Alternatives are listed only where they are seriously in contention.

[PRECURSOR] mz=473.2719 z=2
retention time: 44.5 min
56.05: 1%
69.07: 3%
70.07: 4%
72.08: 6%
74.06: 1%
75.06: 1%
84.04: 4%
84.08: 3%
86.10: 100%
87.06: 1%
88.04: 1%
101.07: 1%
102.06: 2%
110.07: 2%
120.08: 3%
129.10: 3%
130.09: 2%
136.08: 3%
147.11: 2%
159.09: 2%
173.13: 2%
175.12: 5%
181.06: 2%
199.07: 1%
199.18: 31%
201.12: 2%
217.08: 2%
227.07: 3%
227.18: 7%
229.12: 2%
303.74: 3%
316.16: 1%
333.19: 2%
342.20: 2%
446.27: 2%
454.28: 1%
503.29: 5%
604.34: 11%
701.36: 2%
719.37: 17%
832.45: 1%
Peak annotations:
- 74.06: T immonium
- 86.10: L/I immonium
- 88.04: D immonium
- 173.13: LS-CO internal
- 175.12: y1+
- 199.07: DT-H2O internal
- 199.18: a2+
- 201.12: LS internal
- 217.08: DT internal
- 227.18: b2+
- 229.12: LD internal
- 316.16: y3-NH3+
- 333.19: y3+
- 342.20: b3+
- 446.27: y4+
- 503.29: y5+
- 604.34: y6+
- 701.36: y7-H2O+
- 719.37: y7+
- 832.45: y8+
Assignment: ILDTGLSAR (99%)
Mods: none
Molecular formula: C40H72N12O14
Monoisotopic mass: 944.5291 Da
Error: +0.2 ppm
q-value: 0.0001
Observed mass: 944.529 Da

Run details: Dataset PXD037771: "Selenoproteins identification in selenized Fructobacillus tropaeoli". The sample was taken from Fructobacillus tropaeoli. The sample: strain: CRL 2034; material: cell-free extract; medium: MRSf; time: 24 h growth; extract: size-exclusion chromatography selenium peak fraction, trypsin digest. The sample was digested using trypsin. Instrument and fragmentation method: Q Exactive HF, HCD.